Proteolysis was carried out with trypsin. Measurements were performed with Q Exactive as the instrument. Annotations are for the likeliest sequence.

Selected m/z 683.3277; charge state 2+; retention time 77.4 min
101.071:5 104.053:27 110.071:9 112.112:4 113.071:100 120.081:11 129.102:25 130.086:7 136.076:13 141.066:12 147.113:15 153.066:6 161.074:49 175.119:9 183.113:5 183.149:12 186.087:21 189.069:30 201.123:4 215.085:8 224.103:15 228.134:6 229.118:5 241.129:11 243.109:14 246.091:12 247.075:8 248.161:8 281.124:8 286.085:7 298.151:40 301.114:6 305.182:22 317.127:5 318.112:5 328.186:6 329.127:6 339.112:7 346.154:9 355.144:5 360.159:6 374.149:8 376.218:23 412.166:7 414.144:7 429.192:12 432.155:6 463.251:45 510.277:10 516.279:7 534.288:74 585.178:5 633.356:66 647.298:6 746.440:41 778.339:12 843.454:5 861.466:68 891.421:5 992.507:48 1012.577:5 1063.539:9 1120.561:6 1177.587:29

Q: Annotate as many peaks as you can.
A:
104.053: imm. M
129.102: y1-H2O
130.086: y1-NH3
147.113: y1
161.074: a2
186.087: int. GGA
189.069: b2
201.123: int. DL-CO
229.118: int. DL
246.091: b3
247.075: int. MD
248.161: y2
305.182: y3
317.127: int. MGGA
318.112: int. AMD
328.186: int. DLV
346.154: a5
360.159: int. MDL
374.149: b5
376.218: y4
463.251: y5
516.279: y6-H2O
534.288: y6
633.356: y7
746.440: y8
843.454: y9-H2O
861.466: y9
992.507: y10
1063.539: y11
1120.561: y12
1177.587: y13

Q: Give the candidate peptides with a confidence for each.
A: GMGGAMDLVASAGTK
Certainty: secure

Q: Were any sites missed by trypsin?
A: It has none.